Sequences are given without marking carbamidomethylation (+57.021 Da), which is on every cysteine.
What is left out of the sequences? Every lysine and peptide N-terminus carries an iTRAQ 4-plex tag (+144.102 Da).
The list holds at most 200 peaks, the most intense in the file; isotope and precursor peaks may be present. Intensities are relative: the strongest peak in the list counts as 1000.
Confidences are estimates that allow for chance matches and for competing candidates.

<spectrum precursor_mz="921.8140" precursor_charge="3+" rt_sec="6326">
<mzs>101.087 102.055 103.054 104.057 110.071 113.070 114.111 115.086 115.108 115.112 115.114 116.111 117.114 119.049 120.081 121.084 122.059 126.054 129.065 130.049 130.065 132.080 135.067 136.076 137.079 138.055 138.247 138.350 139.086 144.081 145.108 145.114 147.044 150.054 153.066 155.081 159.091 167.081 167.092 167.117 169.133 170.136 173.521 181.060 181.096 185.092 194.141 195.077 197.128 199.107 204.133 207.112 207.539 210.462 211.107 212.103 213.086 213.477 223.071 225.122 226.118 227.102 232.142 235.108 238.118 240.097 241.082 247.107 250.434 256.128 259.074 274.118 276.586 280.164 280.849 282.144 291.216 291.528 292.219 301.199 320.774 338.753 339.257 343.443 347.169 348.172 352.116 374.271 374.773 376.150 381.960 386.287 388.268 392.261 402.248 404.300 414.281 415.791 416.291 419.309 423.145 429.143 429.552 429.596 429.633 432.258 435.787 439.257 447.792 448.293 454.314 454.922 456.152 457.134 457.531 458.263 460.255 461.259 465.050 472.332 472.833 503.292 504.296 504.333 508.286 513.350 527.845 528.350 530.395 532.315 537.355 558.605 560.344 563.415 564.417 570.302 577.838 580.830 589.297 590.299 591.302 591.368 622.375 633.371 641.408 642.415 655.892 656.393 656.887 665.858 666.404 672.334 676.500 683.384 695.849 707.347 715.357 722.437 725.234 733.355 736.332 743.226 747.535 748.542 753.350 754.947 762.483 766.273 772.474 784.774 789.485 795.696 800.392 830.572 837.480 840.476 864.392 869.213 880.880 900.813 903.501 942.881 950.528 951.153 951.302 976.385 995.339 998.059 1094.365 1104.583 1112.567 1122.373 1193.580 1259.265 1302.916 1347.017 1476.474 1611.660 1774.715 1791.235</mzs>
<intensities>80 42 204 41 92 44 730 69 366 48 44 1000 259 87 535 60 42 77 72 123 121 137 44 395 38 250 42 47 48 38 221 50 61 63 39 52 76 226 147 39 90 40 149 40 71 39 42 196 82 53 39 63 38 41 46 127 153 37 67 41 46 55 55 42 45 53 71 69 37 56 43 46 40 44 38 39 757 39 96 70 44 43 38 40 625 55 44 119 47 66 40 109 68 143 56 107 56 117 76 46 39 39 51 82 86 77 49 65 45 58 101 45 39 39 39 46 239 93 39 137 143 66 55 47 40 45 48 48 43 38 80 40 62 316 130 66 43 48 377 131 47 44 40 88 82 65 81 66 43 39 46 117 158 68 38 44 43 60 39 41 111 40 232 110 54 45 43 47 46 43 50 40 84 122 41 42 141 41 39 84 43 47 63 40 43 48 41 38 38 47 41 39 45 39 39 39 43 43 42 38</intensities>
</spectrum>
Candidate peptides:
#1 SDLEM(ox)QYETLQEELM(ox)ALKK	99%
Mods: oxidation on M5 and oxidation on M15 | Chemical formula: C111[13C]9H199N26[15N]3O40S2 | Monoisotopic mass: 2762.4084 Da | Mass error: +4.3 ppm | Matched intensity: 45% | Cleavages seen: 13 of 18 | Taxon: Homo sapiens | Measured neutral mass: 2762.420 Da
Ions assigned: immonium E at 102.055, tag reporter at 114.111, tag reporter at 115.108, tag reporter at 115.112, tag reporter at 115.114, tag reporter at 116.111, tag reporter at 117.114, immonium Y at 136.076, immonium Y isotope at 137.079, cleaved tag at 145.108, b1 at 232.142, y1 at 291.216, y1 isotope at 292.219, y3^2+ at 338.753, y3^2+ isotope at 339.257, b2 at 347.169, b2 isotope at 348.172, y4^2+ at 374.271, y4^2+ isotope at 374.773, y5-CH4SO^2+ at 415.791, y5-CH4SO^2+ isotope at 416.291, a3 at 432.258, y5^2+ at 447.792, b3 at 460.255, b3 isotope at 461.259, y6-CH4SO^2+ at 472.332, y6-CH4SO^2+ isotope at 472.833, y6^2+ at 504.333, y7-NH3^2+ at 560.344, y2 at 563.415, y2 isotope at 564.417, b4 at 589.297, b4 isotope at 590.299, b4 2nd isotope at 591.302, y8^2+ at 633.371, b5-CH4SO at 672.334, y3 at 676.500, b5 at 736.332, y4 at 747.535, y4 isotope at 748.542, b6-CH4SO at 800.392, y5-CH4SO at 830.572, b6 at 864.392, y13^2+ at 950.528

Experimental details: Biological source: Homo sapiens. Sample conditions: material: brain vessel tissue; groups in itraq mix: control and three intracranial aneurysm subgroups (pooled). Digestion: trypsin. Recorded with HCD fragmentation (instrument: LTQ Orbitrap).